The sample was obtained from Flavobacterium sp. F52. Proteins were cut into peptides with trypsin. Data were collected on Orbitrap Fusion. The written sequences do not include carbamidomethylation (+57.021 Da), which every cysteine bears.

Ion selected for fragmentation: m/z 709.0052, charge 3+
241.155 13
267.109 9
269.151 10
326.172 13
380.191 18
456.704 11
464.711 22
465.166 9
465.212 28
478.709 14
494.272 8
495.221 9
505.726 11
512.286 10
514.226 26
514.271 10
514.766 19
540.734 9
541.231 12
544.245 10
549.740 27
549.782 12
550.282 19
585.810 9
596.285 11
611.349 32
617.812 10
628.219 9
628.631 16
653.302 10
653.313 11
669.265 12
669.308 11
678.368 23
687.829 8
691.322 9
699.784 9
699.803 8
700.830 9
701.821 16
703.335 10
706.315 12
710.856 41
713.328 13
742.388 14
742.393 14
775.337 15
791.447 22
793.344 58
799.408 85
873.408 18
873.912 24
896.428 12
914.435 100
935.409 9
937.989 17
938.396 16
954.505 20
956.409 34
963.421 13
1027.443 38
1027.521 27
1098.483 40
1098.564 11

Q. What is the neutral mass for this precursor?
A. Subtract 1.00728 from the m/z and multiply the result by 3: 2123.994 Da.

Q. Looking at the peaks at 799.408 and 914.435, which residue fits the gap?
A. The step is 115.027; aspartate (D) has residue mass 115.027 and matches it.

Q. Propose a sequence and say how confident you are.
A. IEHPDNSYAALDGMVEHVK
ID confidence: 0.99

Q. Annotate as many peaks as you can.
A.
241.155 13 n/a
267.109 9 internal-EH
269.151 10 n/a
326.172 13 n/a
380.191 18 b(3)+
456.704 11 n/a
464.711 22 n/a
465.166 9 n/a
465.212 28 n/a
478.709 14 b(8)++
494.272 8 y(4)-H2O+
495.221 9 n/a
505.726 11 n/a
512.286 10 y(4)+
514.226 26 b(9)++
514.271 10 y(9)++
514.766 19 n/a
540.734 9 b(10)-H2O++
541.231 12 b(10)-NH3++
544.245 10 n/a
549.740 27 b(10)++
549.782 12 y(10)++
550.282 19 n/a
585.810 9 n/a
596.285 11 n/a
611.349 32 y(5)+
617.812 10 n/a
628.219 9 n/a
628.631 16 n/a
653.302 10 n/a
653.313 11 n/a
669.265 12 n/a
669.308 11 n/a
678.368 23 n/a
687.829 8 n/a
691.322 9 n/a
699.784 9 n/a
699.803 8 n/a
700.830 9 n/a
701.821 16 n/a
703.335 10 prec-NH3+++
706.315 12 b(6)+
710.856 41 n/a
713.328 13 n/a
742.388 14 n/a
742.393 14 y(6)+
775.337 15 b(7)-H2O+
791.447 22 n/a
793.344 58 b(7)+
799.408 85 y(7)+
873.408 18 y(16)++
873.912 24 y(16)++ isotope
896.428 12 y(8)-H2O+
914.435 100 y(8)+
935.409 9 n/a
937.989 17 n/a
938.396 16 b(8)-H2O+
954.505 20 n/a
956.409 34 b(8)+
963.421 13 n/a
1027.443 38 b(9)+
1027.521 27 y(9)+
1098.483 40 b(10)+
1098.564 11 y(10)+
Likely co-fragmented peptide: ADDYYITITESK, 2+, precursor 709.84. Ions: 628.219 b(5)+; 678.368 y(6)+; 791.447 y(7)+; 954.505 y(8)+